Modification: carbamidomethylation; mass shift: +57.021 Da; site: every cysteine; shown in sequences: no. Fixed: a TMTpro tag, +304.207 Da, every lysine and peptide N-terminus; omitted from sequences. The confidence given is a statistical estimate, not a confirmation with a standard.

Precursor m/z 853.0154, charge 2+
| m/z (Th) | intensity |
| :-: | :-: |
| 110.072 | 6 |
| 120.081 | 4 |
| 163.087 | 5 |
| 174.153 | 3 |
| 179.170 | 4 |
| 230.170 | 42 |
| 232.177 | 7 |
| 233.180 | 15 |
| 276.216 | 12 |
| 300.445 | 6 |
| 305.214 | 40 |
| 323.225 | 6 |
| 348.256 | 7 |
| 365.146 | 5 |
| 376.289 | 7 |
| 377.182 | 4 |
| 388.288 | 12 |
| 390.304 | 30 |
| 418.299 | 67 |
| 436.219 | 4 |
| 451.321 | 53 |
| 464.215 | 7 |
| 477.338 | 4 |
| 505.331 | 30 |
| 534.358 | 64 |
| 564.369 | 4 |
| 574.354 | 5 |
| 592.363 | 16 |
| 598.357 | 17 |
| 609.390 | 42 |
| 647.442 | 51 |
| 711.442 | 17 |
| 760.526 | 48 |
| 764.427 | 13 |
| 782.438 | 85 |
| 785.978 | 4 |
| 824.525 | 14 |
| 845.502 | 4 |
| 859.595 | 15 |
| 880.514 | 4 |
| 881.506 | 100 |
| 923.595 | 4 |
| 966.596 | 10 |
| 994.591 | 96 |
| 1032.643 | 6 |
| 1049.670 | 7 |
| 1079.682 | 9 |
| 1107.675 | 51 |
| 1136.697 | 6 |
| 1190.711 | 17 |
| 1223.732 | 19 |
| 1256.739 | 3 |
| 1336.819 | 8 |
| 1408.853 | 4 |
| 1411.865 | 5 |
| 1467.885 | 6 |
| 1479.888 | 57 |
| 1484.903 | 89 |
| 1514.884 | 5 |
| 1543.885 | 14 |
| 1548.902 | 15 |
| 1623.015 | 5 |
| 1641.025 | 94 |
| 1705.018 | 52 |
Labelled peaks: 451.321 y1, 598.357 y2, 711.442 y3, 824.525 y4, 923.595 y5, 418.299 b1, 505.331 b2, 592.363 b3, 782.438 b4, 881.506 b5, 994.591 b6, 1107.675 b7, 534.358 y2-CH4SO, 647.442 y3-CH4SO, 760.526 y4-CH4SO, 859.595 y5-CH4SO, 1049.670 y6-CH4SO, 1136.697 y7-CH4SO, 1223.732 y8-CH4SO, 574.354 b3-H2O, 764.427 b4-H2O, 1190.711 b8-CH4SO, 390.304 a1, 477.338 a2, 564.369 a3, 966.596 a6, 1079.682 a7, 1705.018 precursor, 365.146 internal SSW(+3.99), 377.182 internal SW(+3.99)V, 464.215 internal SSW(+3.99)V, 305.214 intact tag
Hits:
1. LSSW(+3.99)VLLM(+15.99)K (90%)
Mass error: +1.3 ppm
Matched intensity: 66%
Bonds covered: 8 of 8
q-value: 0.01
Protein match: Alpha-1-antitrypsin (SERPINA1, P01009)
Protein positions: 259-267
Protein's organism: Homo sapiens
Order taken from the database: none

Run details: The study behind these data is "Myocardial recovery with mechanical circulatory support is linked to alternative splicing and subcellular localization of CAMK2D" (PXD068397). Species sampled: Homo sapiens. Protease used: trypsin. These spectra were measured on Q Exactive HF-X. Where isotope peaks gave a fragment's charge, it was converted to its singly charged m/z.